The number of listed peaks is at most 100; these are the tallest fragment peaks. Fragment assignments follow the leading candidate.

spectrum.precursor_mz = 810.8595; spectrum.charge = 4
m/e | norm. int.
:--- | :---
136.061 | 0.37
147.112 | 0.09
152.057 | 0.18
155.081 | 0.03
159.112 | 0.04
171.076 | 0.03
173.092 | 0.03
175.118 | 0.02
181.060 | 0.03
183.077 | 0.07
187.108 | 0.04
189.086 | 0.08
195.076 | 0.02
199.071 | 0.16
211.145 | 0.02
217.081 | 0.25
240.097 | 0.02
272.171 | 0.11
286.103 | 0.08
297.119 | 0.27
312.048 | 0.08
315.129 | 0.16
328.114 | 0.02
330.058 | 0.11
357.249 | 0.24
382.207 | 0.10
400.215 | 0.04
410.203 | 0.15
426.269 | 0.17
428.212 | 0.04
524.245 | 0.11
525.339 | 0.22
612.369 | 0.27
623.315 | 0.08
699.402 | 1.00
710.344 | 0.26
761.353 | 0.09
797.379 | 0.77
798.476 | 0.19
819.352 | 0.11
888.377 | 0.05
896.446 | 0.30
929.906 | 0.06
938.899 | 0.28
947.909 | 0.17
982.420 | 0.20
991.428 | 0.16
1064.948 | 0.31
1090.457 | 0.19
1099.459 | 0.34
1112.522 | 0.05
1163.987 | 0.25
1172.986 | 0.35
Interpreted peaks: [(147.11, "y1+"), (159.11, "internal-VS-CO"), (171.08, "internal-ST-H2O"), (173.09, "a2+"), (183.08, "b2-H2O+"), (187.11, "internal-VS"), (189.09, "internal-ST"), (199.07, "internal-SE-H2O"), (211.15, "internal-PL"), (217.08, "internal-SE"), (297.12, "b3-H2O+"), (315.13, "b3+"), (357.25, "y3+"), (400.22, "a4+"), (410.20, "b4-H2O+"), (426.27, "y4-H3PO4+"), (428.21, "b4+"), (524.25, "y4+"), (525.34, "y5-H3PO4+"), (612.37, "y6-H3PO4+"), (623.32, "y5+"), (699.40, "y7-H3PO4+"), (710.34, "y6+"), (797.38, "y7+"), (798.48, "y8-H3PO4+"), (819.35, "b14++"), (896.45, "y8+"), (947.91, "b17-H2O++"), (991.43, "b18-H2O++"), (1064.95, "b19++"), (1099.46, "b20-H2O++"), (1112.52, "y10+"), (1163.99, "b21-H2O++"), (1172.99, "b21++")]
Sequence: EANLQQNEEKNHSDSSTSESEVSSVS[+79.9663]PLK (0.90)
Elemental formula: C127H207N38O59P | Theoretical neutral mass: 3239.4103 Da | Intensity explained: 77% | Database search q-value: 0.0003 | From protein: Serine/threonine-protein phosphatase 4 regulatory subunit 2 (PPP4R2, Q9NY27) | Residues: 201-229 | Taxon: Homo sapiens | Measured neutral mass: 3239.409 Da

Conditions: Species: Homo sapiens. Sample conditions: material: cancer cell line. Proteins were digested with trypsin. Data acquired on Q Exactive Plus.